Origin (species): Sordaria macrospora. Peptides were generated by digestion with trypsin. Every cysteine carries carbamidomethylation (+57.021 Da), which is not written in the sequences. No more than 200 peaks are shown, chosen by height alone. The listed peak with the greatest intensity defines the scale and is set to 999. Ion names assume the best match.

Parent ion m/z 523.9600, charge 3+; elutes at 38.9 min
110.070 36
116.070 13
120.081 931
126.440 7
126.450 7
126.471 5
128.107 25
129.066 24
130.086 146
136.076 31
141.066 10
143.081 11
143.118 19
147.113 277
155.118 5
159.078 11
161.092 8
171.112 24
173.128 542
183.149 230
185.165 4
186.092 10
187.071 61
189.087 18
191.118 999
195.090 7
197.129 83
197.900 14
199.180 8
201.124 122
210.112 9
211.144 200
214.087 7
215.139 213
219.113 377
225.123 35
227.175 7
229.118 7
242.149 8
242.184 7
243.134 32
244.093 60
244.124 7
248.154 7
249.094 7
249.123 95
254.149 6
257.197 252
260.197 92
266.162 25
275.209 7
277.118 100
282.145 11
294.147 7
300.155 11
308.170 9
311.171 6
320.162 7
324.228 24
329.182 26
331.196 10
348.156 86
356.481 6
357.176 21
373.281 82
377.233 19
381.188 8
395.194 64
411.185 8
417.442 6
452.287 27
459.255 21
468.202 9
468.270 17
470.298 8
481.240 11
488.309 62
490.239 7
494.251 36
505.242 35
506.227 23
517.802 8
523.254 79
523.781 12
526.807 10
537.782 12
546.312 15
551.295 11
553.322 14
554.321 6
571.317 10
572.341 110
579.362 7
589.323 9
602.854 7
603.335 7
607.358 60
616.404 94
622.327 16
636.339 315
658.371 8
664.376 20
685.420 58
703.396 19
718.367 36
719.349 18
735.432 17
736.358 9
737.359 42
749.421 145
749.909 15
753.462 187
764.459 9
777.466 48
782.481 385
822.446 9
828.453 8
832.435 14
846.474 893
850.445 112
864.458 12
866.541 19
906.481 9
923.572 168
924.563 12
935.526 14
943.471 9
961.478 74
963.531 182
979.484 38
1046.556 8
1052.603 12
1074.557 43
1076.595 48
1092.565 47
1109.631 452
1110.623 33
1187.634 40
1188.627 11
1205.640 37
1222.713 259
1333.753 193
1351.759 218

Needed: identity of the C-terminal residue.
K = lysine.

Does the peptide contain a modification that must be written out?
No, nothing to report.

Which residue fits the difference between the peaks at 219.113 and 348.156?
The difference is 129.043, which corresponds to glutamate (E), residue mass 129.043.

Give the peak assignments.
110.070 → imm H
120.081 → imm F
130.086 → y1-17
143.118 → int(IG-28)
147.113 → y1
159.078 → int(GE-28)
171.112 → int(IG)
187.071 → int(GE)
191.118 → a2
199.180 → int(II-28)
215.139 → int(EI-28)
219.113 → b2
225.123 → int(EI-18)
227.175 → int(II)
229.118 → int(DI)
242.184 → y2-18
243.134 → int(EI)
244.093 → int(GEG)
249.123 → int(FE-28)
260.197 → y2
266.162 → int(HK)
277.118 → int(FE)
282.145 → int(EIG-18)
300.155 → int(EIG)
308.170 → int(GIH)
320.162 → a3
348.156 → b3
357.176 → int(IGEG)
373.281 → y3
377.233 → y6(2+)
381.188 → int(HKD)
470.298 → y4-18
488.309 → y4
517.802 → y9-18(2+)
526.807 → y9(2+)
546.312 → y10-18(2+)
602.854 → y11-18(2+)
616.404 → y5
749.909 → y13(2+)
753.462 → y6
866.541 → y7
923.572 → y8
1052.603 → y9
1109.631 → y10
1222.713 → y11
1333.753 → y12-18
1351.759 → y12

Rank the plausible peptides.
* AFEIGEGIHKDIIK - secure, 99%
Apparently also in the isolation window: TVPLIQTM[Oxidation]K, 2+, precursor 523.80. Ions: b2 201.124, y2 294.147, y3 395.194, y4 523.254, y5 636.339, y6 749.421, y7 846.474